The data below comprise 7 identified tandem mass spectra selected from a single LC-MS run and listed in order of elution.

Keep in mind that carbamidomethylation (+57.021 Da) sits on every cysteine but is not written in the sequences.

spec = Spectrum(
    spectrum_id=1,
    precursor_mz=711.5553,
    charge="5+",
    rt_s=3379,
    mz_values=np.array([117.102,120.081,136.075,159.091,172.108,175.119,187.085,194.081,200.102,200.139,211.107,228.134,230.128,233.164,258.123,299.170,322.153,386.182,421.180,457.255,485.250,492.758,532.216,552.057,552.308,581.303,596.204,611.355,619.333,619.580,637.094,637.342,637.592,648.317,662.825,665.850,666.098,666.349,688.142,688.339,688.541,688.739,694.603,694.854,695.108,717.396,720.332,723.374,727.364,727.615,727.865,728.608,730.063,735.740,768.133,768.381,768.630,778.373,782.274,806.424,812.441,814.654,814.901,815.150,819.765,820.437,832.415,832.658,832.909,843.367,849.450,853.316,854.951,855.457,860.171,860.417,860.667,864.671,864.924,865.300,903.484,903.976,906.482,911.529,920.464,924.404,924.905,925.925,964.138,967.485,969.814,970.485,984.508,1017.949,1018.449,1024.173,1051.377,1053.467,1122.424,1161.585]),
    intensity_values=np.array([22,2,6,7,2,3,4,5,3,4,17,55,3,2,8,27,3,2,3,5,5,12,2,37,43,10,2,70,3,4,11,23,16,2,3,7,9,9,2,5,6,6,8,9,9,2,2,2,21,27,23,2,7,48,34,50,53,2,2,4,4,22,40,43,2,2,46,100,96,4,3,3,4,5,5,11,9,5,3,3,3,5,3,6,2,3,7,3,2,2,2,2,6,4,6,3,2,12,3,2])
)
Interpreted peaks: y1 (175.119), y8 (911.529), y11^2 (611.355), y13^2 (717.396), y19^3 (735.740), b2 (228.134), b3 (299.170), b4 (485.250), b5 (648.317), y15-NH3^2 (855.457), b2-NH3 (211.107), a2 (200.139), a4 (457.255), internal QAW (386.182), immonium Y (136.075), immonium W (159.091)
Peptide call: VQAWYMDDAPGDPRQPHRPDPGRPVGLEQLR
Certainty: fairly confident, 90%
Mods: none | Organism: Homo sapiens

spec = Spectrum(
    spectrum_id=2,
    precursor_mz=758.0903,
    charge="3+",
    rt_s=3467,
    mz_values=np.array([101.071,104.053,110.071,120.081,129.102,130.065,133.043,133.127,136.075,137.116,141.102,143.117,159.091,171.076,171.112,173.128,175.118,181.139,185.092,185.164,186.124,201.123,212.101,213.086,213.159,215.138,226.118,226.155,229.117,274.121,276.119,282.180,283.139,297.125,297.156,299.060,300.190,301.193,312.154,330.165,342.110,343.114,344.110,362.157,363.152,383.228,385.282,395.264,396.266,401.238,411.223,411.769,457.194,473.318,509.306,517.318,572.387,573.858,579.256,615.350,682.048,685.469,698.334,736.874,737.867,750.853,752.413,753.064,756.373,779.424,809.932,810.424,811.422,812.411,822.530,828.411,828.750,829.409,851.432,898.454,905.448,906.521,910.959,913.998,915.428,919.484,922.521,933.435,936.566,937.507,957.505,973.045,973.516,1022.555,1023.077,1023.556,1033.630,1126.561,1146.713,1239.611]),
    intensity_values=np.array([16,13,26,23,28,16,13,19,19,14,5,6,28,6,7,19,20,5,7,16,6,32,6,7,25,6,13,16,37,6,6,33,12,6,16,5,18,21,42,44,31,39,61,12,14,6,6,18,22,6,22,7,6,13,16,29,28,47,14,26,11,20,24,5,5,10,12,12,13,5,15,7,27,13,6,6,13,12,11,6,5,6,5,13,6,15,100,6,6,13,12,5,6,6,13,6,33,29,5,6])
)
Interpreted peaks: y1 (175.118), y4 (473.318), y5 (572.387), y6 (685.469), y7 (822.530), y7^2 (411.769), y8 (936.566), y9 (1033.630), y9^2 (517.318), y10 (1146.713), y10^2 (573.858), y16^2 (922.521), b2 (229.117), b3 (330.165), b8 (898.454), b10 (1126.561), y16-NH3^2 (913.998), b3-H2O (312.154), b4-H2O (411.223), a2 (201.123), prec-NH3^3 (752.413), internal PKEDLD (698.334), immonium H (110.071)
Peptide call: VETVPKEDLDLPNHLVGLKR
Certainty: confident, 99%
Mods: none | Organism: Homo sapiens

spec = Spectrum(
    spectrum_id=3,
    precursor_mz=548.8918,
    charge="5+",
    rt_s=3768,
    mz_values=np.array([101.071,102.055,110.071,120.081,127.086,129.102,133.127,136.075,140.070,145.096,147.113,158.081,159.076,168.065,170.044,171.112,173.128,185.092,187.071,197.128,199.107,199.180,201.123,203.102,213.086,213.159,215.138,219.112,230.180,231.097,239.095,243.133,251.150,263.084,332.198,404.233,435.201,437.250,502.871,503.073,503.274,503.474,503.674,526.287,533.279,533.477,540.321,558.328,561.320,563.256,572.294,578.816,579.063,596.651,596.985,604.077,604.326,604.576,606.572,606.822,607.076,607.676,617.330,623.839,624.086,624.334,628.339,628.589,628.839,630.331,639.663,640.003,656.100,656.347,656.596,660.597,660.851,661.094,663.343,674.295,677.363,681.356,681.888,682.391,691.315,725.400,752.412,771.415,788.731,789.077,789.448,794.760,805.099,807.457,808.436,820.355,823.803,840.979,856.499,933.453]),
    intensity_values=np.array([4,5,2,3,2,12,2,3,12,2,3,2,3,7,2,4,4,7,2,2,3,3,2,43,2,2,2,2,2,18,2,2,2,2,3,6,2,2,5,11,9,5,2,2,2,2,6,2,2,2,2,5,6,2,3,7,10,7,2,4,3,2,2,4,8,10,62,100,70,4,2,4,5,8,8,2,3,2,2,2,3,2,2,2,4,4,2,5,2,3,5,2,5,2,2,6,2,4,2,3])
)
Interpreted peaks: y1 (147.113), y3 (435.201), y4 (563.256), y5 (691.315), y6 (820.355), y7 (933.453), y10^2 (624.334), y15^3 (596.651), y16^3 (639.663), y17^3 (677.363), y19^3 (752.412), y20^3 (771.415), y21^3 (805.099), y22^5 (502.871), b2 (231.097), y1-H2O (129.102), y5-NH3 (674.295), b2-H2O (213.086), a2 (203.102), immonium Q (101.071), immonium E (102.055), y22^5 isotope (503.073), y22^5 2nd isotope (503.274), y22^5 3rd isotope (503.474), y15^3 isotope (596.985), y16^3 isotope (640.003)
Peptide call: TEPTGPKLEALRAEVSKLEQQCQK
Certainty: confident, 99%
Mods: only the fixed ones | Organism: Homo sapiens

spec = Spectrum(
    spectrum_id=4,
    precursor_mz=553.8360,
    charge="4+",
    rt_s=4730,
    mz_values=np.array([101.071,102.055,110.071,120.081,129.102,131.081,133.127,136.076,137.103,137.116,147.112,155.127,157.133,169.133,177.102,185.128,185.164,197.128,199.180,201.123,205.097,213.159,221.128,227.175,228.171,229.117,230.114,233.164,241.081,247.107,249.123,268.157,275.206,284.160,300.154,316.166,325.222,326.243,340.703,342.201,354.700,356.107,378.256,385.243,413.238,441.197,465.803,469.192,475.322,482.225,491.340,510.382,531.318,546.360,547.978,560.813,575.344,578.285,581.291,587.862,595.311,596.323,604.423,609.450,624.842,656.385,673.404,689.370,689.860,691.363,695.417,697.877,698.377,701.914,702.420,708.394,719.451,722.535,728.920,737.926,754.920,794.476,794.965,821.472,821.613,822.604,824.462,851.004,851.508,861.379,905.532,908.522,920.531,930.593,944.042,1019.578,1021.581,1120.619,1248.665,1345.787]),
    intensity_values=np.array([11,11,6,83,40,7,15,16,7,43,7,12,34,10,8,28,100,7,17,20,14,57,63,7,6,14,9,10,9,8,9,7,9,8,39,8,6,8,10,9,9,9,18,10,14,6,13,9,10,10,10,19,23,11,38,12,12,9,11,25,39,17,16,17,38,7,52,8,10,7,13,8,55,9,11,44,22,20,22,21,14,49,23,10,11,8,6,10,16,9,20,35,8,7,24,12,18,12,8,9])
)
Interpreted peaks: y1 (147.112), y2 (275.206), y4 (475.322), y5 (546.360), y9 (920.531), y10 (1021.581), y11^2 (575.344), y13 (1345.787), y13^2 (673.404), y14^2 (737.926), y15^2 (794.476), y16^2 (851.004), y17^2 (908.522), y18^2 (944.042), b2 (213.159), b3 (326.243), y1-H2O (129.102), y14-H2O^2 (728.920), b11-NH3^2 (587.862), a2 (185.164), internal LAD (300.154), internal PVK (325.222), internal DLL (342.201), internal LATV (385.243), internal LADL (413.238), immonium E (102.055), y16^2 isotope (851.508)
Peptide call: LVLADLLEPVKTSSSLATVKK
Certainty: confident, 99%
Mods: none | Organism: Homo sapiens

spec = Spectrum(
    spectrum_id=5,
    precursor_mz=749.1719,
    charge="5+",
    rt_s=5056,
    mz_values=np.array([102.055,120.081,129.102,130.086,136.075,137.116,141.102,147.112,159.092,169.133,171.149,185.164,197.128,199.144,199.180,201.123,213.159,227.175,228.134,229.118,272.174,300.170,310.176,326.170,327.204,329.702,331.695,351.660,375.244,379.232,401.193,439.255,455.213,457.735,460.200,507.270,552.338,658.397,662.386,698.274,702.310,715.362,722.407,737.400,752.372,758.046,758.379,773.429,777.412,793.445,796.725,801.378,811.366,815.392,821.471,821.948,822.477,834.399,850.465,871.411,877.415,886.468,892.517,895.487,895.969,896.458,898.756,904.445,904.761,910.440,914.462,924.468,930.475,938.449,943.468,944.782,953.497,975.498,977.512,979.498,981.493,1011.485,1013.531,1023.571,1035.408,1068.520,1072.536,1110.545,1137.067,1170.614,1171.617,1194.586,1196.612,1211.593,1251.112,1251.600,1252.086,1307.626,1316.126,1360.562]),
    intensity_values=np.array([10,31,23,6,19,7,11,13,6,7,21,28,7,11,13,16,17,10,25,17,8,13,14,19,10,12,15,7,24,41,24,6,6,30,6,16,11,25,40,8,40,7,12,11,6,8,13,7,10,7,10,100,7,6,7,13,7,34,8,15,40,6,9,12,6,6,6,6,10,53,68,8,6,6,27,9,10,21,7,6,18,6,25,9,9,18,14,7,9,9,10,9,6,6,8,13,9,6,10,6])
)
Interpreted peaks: y1 (147.112), y2 (310.176), y8 (953.497), y9 (1068.520), y10 (1196.612), y16^2 (979.498), y18^2 (1072.536), y18^3 (715.362), y19^3 (758.046), y21^3 (834.399), y22^3 (877.415), y23^3 (910.440), y24^3 (943.468), b6 (702.310), b6^2 (351.660), b7 (801.378), b7^2 (401.193), b8 (914.462), b8^2 (457.735), b9 (1013.531), b9^2 (507.270), y1-H2O (129.102), y1-NH3 (130.086), b8-CH4SO (850.465), b8-H2O (896.458), a8 (886.468), internal VV-CO (171.149), internal VL-CO (185.164), internal VV (199.144), internal SI (201.123), internal VL (213.159), internal EV (229.118), internal PEEV (455.213), internal KDTD (460.200), immonium E (102.055), immonium F (120.081), immonium Y (136.075), y19^3 isotope (758.379)
Peptide call: M[Oxidation]AKPEEVLVVENDQGEVVREFMKDTDSINLYK
Certainty: fairly confident, 90%
Mods: oxidation on M1 | Organism: Homo sapiens
Likely co-fragmented peptide: INVFMAVPTIYTK (2+), giving b2 (228.134), b3 (327.204), y6 (722.407), y7 (821.471), y8 (892.517), y10 (1170.614)

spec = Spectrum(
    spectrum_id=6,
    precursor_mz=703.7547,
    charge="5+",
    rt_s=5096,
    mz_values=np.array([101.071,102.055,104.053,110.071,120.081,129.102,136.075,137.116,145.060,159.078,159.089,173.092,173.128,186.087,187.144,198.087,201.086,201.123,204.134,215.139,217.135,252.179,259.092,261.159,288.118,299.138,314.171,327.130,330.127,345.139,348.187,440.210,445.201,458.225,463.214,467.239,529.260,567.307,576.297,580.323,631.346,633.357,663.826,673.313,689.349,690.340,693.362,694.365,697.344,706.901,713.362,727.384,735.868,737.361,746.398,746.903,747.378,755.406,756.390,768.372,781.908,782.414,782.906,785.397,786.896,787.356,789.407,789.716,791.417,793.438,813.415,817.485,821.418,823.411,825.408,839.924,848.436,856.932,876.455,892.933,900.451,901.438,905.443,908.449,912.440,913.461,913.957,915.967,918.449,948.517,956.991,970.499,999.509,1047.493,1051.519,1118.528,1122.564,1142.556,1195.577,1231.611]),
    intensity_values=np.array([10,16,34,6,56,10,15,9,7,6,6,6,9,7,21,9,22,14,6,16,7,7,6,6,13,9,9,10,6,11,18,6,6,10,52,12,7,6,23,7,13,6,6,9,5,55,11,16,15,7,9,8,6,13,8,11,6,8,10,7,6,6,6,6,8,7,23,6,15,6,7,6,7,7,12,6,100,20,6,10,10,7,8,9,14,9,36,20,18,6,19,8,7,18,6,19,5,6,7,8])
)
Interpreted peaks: y2 (204.134), y4 (348.187), y5 (463.214), y6 (576.297), y7 (690.340), y8 (789.407), y9 (918.449), y10 (1047.493), y11 (1118.528), y12 (1231.611), b2 (215.139), b12^2 (631.346), b14^2 (755.406), b16^2 (848.436), b17^2 (913.957), b18^2 (970.499), b22^2 (1142.556), y1-H2O (129.102), y5-H2O (445.201), y7-NH3 (673.313), b14-H2O^2 (746.398), b15-NH3^2 (782.414), b16-NH3^2 (839.924), b17-NH3^2 (905.443), a2 (187.144), internal GS (145.060), internal GT (159.078), internal TA (173.092), internal AE (201.086), internal EE (259.092), internal TAD (288.118), internal AEL (314.171), internal AEE (330.127), internal GSAE (345.139), immonium Q (101.071), immonium E (102.055), immonium M (104.053), immonium H (110.071), immonium F (120.081), b14-H2O^2 isotope (746.903)
Peptide call: TIGTKPVAHIDQFTADMLGSAELAEEVNLN[Deamidated]GSGK
Certainty: fairly confident, 90%
Mods: deamidation on N30 | Organism: Homo sapiens

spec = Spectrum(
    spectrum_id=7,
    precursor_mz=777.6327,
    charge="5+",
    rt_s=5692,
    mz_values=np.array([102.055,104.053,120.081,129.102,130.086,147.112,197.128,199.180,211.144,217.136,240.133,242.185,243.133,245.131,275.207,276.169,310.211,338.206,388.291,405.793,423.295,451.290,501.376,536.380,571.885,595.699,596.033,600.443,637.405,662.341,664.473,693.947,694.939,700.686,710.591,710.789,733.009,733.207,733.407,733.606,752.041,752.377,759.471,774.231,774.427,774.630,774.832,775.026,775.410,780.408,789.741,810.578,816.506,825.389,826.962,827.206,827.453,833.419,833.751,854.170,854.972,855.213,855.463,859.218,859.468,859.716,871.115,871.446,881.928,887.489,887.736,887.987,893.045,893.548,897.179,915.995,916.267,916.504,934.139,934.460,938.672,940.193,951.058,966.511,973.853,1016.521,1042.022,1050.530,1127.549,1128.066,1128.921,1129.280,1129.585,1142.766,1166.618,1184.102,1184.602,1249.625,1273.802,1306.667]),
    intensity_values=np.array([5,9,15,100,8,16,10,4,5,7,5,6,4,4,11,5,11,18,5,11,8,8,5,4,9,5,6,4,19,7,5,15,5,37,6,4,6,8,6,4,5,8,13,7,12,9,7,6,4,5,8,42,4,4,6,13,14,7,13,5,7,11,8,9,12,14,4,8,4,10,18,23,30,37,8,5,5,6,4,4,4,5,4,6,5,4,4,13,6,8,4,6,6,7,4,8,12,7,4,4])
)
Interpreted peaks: y1 (147.112), y2 (275.207), y3 (388.291), y4 (501.376), y5 (600.443), y7 (810.578), y7^2 (405.793), y8 (938.672), y10 (1142.766), y10^2 (571.885), y11 (1273.802), y11^2 (637.405), y12^2 (693.947), y13^2 (759.471), y16^2 (893.045), y16^3 (595.699), b3 (338.206), b4 (451.290), b8 (966.511), b16^3 (662.341), b17^2 (1050.530), b17^3 (700.686), b19^3 (752.041), b20^2 (1184.102), b20^3 (789.741), b21^2 (1249.625), b21^3 (833.419), b22^3 (871.115), y1-H2O (129.102), y1-NH3 (130.086), a2 (197.128), a3 (310.211), a4 (423.295), prec-NH3^5 (774.231), internal PL (211.144), internal LM-CO (217.136), internal LK (242.185), internal LE (243.133), internal LM (245.131), internal FK (276.169), internal PLVLL (536.380), internal PLVLLK (664.473), immonium E (102.055), immonium M (104.053), immonium F (120.081), y16^3 isotope (596.033), b19^3 isotope (752.377), prec-NH3^5 isotope (774.427), prec-NH3^5 2nd isotope (774.630), prec-NH3^5 3rd isotope (774.832), b21^3 isotope (833.751), b22^3 isotope (871.446), y16^2 isotope (893.548), b20^2 isotope (1184.602)
Peptide call: [Gln->pyro-Glu]-QIILEKEETEELKRFDDPGLMLMGFKPLVLLKK
Certainty: confident, 99%
Mods: cyclisation to pyroglutamate on the N-terminus | Organism: Homo sapiens

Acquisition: Source species: Homo sapiens. The study asks which proteins lenalidomide targets for ubiquitination and degradation in myeloid cells relevant to del(5q) myelodysplastic syndrome. Triplex SILAC-labelled cells treated with DMSO or lenalidomide at several doses were mixed and analysed both after diGly (K-ε-GG) ubiquitin remnant enrichment and at the whole proteome level, each with two label-swapped replicates and basic reversed-phase fractionation. Experimental condition: extract: whole proteome; method: triplex SILAC (light/medium/heavy), basic reversed-phase fractionation, Q Exactive; silac mix: light lenalidomide 1 uM, medium lenalidomide 10 uM, heavy DMSO; fraction: 09. The digestion used trypsin. The fragments were produced by HCD.